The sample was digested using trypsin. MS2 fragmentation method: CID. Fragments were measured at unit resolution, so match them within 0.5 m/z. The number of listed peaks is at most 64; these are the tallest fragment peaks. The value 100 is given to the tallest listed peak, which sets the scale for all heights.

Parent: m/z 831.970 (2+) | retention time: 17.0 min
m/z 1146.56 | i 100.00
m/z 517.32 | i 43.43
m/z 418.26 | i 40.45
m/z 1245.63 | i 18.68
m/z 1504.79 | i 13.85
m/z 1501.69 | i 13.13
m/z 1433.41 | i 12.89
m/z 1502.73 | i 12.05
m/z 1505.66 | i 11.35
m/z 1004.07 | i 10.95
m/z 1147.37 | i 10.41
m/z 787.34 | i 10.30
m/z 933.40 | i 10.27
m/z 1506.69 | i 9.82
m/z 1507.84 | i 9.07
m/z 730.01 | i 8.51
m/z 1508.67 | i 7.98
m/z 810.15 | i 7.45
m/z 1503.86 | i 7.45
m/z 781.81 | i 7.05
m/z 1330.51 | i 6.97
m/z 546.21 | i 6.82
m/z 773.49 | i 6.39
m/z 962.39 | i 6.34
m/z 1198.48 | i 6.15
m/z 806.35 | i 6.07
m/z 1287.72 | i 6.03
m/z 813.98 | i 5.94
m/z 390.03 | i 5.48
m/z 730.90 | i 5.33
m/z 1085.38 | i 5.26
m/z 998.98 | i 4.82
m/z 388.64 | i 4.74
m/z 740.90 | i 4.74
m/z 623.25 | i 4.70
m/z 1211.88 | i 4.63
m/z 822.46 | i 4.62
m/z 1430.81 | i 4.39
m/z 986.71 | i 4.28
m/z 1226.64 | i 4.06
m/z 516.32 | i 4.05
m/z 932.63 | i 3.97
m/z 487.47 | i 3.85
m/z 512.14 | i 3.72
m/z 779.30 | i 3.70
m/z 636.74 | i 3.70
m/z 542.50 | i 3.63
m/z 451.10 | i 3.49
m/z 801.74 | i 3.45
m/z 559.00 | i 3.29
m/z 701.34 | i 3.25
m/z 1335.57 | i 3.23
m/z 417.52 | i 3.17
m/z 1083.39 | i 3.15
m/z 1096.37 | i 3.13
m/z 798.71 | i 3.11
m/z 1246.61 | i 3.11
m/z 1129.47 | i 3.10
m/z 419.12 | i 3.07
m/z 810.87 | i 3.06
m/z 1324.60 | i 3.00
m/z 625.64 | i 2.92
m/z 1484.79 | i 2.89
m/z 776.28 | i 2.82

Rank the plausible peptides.
[iTRAQ8plex]-LVPSSSEINVASR, 0.98

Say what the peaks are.
418.26 b1 | 419.12 b1 13C | 517.32 b2 | 546.21 y5 | 623.25 y12^2 | 701.34 b4 | 962.39 y9 | 1129.47 y11-NH3 | 1146.56 y11 | 1147.37 y11 13C | 1245.63 y12 | 1246.61 y12 13C

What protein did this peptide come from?
Essential for maintenance of the cell wall protein 1 (EMW1, P42842), residues 485 to 497.

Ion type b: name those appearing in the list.
b1, b2 and b4.

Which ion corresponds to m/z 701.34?
That peak, m/z 701.34, is b4: the first 4 residues (LVPS), charge 1+.

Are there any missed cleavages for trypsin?
No, none.